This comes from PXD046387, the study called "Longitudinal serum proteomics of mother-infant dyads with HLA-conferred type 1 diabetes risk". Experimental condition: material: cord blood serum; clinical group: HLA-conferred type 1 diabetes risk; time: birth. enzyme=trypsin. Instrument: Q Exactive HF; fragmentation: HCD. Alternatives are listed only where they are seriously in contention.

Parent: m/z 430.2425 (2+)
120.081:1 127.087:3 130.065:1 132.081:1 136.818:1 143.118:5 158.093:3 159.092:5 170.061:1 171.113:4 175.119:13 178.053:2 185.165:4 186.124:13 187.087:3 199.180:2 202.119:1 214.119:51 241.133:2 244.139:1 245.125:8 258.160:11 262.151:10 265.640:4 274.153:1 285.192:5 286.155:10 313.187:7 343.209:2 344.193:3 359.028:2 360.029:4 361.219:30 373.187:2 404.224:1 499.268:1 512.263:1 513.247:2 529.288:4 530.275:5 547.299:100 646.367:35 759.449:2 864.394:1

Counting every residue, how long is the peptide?
It has 7 residues.

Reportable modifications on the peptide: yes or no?
Yes, report carbamylation on the N-terminus.

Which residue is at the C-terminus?
Arginine, written R.

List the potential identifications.
[+43.0058]-GLVWVSR 0.90

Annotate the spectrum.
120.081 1 ?
127.087 3 ?
130.065 1 ?
132.081 1 ?
136.818 1 ?
143.118 5 ?
158.093 3 y1-NH3
159.092 5 imm. W
170.061 1 ?
171.113 4 ?
175.119 13 y1
178.053 2 ?
185.165 4 ?
186.124 13 a2
187.087 3 ?
199.180 2 ?
202.119 1 ?
214.119 51 b2
241.133 2 ?
244.139 1 y2-H2O
245.125 8 y2-NH3
258.160 11 int. VW-CO
262.151 10 y2
265.640 4 y4-NH3 2+
274.153 1 y4 2+
285.192 5 a3
286.155 10 int. VW
313.187 7 b3
343.209 2 y3-H2O
344.193 3 y3-NH3
359.028 2 ?
360.029 4 ?
361.219 30 y3
373.187 2 int. WVS
404.224 1 ?
499.268 1 b4
512.263 1 ?
513.247 2 ?
529.288 4 y4-H2O
530.275 5 y4-NH3
547.299 100 y4
646.367 35 y5
759.449 2 y6
864.394 1 ?